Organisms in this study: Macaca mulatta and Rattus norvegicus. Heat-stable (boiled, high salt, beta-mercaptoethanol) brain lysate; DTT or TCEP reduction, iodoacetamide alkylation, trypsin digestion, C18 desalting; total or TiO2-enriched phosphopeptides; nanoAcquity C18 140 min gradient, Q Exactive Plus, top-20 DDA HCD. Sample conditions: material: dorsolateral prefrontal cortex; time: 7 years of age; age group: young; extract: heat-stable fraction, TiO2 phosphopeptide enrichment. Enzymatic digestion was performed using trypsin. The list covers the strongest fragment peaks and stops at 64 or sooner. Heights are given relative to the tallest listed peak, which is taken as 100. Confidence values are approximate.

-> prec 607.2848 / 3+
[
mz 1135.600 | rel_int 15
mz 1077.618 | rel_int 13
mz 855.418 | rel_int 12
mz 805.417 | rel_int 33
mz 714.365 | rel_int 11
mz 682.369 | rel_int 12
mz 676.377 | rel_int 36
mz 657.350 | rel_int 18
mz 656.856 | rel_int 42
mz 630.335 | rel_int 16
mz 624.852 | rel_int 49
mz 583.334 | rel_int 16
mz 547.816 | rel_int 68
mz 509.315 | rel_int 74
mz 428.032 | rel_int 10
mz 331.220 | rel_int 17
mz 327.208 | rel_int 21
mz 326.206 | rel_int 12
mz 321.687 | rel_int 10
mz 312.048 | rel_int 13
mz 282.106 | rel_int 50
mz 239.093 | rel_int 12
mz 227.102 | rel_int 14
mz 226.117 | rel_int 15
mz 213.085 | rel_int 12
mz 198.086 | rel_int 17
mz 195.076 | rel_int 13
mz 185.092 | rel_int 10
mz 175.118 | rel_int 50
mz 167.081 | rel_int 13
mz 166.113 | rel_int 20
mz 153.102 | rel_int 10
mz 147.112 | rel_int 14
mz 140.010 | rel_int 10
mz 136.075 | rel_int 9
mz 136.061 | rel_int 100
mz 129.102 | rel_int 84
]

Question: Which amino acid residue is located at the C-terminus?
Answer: Arginine, written R.

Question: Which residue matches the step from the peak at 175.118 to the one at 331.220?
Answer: Peak-to-peak difference 156.102; matches arginine (R), residue mass 156.101.

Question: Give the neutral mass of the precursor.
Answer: The calculation (m/z − 1.00728) × 3 returns 1818.833 Da.

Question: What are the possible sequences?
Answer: GAS[Phospho]PDM[Oxidation]APILEPVDRR, confident

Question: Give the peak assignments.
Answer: 547.816 is y9^2+, 175.118 is y1, 624.852 is y11-CH4SO^2+, 656.856 is y11^2+, 166.113 is y2^2+, 198.086 is b3-H3PO4, 331.220 is y2, 583.334 is y10^2+, 682.369 is y12-CH4SO^2+, 714.365 is y12^2+, 321.687 is y5^2+

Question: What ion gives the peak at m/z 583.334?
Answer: At m/z 583.334 the ion is y10^2+, which denotes the last 10 residues (APILEPVDRR), charge 2+.

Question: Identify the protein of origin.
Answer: Protein prune homolog 2 (PRUNE2, A0A1D5QMC1, Macaca mulatta), residues 2207 to 2222; it is shared, with other genes numbering 1.